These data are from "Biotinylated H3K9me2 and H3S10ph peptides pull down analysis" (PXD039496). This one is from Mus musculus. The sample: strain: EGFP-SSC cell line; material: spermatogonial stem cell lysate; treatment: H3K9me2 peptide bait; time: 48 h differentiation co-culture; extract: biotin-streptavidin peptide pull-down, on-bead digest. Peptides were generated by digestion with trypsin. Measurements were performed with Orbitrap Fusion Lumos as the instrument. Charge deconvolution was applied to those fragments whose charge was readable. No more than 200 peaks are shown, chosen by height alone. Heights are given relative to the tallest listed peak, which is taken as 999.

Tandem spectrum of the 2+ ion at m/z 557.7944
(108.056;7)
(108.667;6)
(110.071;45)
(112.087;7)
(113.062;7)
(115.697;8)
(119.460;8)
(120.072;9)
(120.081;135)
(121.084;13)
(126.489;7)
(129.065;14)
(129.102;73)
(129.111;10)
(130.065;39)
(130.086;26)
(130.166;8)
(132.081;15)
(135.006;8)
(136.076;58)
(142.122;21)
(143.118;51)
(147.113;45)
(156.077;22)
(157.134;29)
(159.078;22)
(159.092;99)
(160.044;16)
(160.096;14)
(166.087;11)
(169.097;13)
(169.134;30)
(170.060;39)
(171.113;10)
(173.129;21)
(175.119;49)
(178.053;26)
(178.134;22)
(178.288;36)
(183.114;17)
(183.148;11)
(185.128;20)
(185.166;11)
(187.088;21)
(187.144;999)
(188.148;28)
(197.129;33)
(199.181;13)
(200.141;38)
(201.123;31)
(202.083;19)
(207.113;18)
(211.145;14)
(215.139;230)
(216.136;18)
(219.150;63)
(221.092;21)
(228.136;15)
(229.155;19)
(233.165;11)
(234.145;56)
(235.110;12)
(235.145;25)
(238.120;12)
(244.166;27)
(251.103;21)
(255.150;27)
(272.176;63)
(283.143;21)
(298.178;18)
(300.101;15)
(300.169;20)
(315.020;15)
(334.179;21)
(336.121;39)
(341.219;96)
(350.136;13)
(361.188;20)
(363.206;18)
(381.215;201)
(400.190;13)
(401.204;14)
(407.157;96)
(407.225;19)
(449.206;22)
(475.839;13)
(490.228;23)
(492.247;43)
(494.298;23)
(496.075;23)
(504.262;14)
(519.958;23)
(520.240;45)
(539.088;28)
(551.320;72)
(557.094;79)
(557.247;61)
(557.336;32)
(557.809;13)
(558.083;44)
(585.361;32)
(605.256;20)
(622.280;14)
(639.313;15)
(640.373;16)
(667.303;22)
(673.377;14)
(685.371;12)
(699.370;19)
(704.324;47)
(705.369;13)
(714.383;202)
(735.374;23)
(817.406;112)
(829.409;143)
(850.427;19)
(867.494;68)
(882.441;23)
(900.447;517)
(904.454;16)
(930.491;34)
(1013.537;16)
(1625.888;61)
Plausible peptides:
1. TLADYGIFSK: 99%
Modified residues: none; Monoisotopic mass: 1113.5706 Da; Error: +3.2 ppm; Species: Mus musculus; Neutral mass: 1113.574 Da
Assignments: imm(F) at 120.081 | imm(F)+i at 121.084 | y1-H2O at 129.102 | y1-NH3 at 130.086 | imm(Y) at 136.076 | internal GI-CO at 143.118 | y1 at 147.113 | internal LA-CO at 157.134 | internal GI at 171.113 | internal LA at 185.128 | a2 at 187.144 | a2+i at 188.148 | b2-H2O at 197.129 | internal FS-CO at 207.113 | b2 at 215.139 | y2-H2O at 216.136 | internal YG at 221.092 | y2 at 234.145 | internal FS at 235.110 | internal YGI at 334.179 | internal DYG at 336.121 | internal ADY at 350.136 | y3-H2O at 363.206 | y3 at 381.215 | b4 at 401.204 | internal ADYG at 407.157 | internal DYGI at 449.206 | y4 at 494.298 | y5 at 551.320 | y6 at 714.383 | y7 at 829.409 | y8-H2O at 882.441 | y8 at 900.447 | y9 at 1013.537